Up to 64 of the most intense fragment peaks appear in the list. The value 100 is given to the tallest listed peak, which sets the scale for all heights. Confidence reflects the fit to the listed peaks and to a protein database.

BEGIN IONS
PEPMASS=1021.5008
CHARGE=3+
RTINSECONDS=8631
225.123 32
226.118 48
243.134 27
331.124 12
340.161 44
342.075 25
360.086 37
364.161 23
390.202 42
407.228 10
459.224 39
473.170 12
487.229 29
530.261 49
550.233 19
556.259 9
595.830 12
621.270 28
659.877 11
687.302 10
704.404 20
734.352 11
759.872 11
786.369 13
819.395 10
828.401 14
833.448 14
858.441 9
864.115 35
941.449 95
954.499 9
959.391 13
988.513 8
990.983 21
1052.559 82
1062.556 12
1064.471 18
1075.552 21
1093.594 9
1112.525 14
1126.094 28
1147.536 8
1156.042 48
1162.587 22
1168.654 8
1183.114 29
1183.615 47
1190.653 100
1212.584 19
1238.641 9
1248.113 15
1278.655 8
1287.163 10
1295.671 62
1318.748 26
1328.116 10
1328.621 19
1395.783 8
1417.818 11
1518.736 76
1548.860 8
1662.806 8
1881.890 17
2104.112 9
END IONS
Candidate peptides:
1) C(+39.99)SELPQNFPVTEEMVKPFLEGGSSLRK (70%)
2) other (30%)
Fragment matches:
- 704.404: y7
- 833.448: y8
- 1093.594: y10
- 1190.653: y11
- 595.830: y11(2+)
- 1318.748: y12
- 659.877: y12(2+)
- 1417.818: y13
- 1548.860: y14
- 954.499: y17(2+)
- 2104.112: y19
- 1052.559: y19(2+)
- 1126.094: y20(2+)
- 1183.114: y21(2+)
- 1295.671: y23(2+)
- 360.086: b3
- 473.170: b4
- 959.391: b8
- 1238.641: y22-NH3(2+)
- 1287.163: y23-NH3(2+)
- 342.075: b3-H2O
- 331.124: internal EGGS
- 340.161: internal PQN
- 390.202: internal FLE
- 487.229: internal PQNF
- 556.259: internal PVTEE
- 687.302: internal PVTEEM
- 1183.615: y21(2+) 13C

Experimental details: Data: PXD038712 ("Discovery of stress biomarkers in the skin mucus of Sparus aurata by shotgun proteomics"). The sample originates from Sparus aurata. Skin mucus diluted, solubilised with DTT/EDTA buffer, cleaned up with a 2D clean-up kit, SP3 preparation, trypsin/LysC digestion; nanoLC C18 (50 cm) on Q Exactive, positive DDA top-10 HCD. Sample conditions: material: skin mucus; treatment: hypoxia. Protein cleavage by trypsin. The instrument in this experiment was Q Exactive.